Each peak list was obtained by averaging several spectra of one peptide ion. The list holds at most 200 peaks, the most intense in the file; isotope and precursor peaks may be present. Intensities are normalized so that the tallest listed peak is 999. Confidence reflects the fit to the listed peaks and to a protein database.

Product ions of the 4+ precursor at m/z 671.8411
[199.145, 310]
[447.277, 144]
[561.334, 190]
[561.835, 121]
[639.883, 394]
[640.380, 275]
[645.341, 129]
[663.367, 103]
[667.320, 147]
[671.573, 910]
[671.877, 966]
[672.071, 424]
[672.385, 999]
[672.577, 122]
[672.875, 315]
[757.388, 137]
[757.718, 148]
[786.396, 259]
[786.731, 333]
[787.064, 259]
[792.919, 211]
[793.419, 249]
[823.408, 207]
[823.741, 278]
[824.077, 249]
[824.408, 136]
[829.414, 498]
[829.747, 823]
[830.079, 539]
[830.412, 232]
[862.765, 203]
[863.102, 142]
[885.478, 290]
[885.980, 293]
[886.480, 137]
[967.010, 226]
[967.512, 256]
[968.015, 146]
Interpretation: VVESSSYYGKGYQDVEHRKPSIR [good, 90%]
Modified residues: none
Theoretical neutral mass: 2683.3354 Da
Matched intensity: 49%
Bond coverage: 8 of 22
Protein match: Bifunctional polymyxin resistance protein ArnA (arnA, P77398)
Residues: 602-624
Protein's organism: Escherichia coli
Order not shown by the fragments: S5-Y7, G9-K10, G11-D14, V15-E16, H17-R23
Assigned peaks:
b2 199.145
y7^2 447.277
y9^2 561.334
y9^2 isotope 561.835
y19^3 757.388
y19^3 isotope 757.718
y20^3 786.396
y20^3 isotope 786.731
y20^3 2nd isotope 787.064
y13^2 792.919
y13^2 isotope 793.419
y21^3 829.414
y21^3 isotope 829.747
y21^3 2nd isotope 830.079
y21^3 3rd isotope 830.412
y15^2 885.478
y15^2 isotope 885.980
y15^2 2nd isotope 886.480
y16^2 967.010
y16^2 isotope 967.512
y16^2 2nd isotope 968.015

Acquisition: The sample derives from Escherichia coli. Peptide fragmentation: HCD.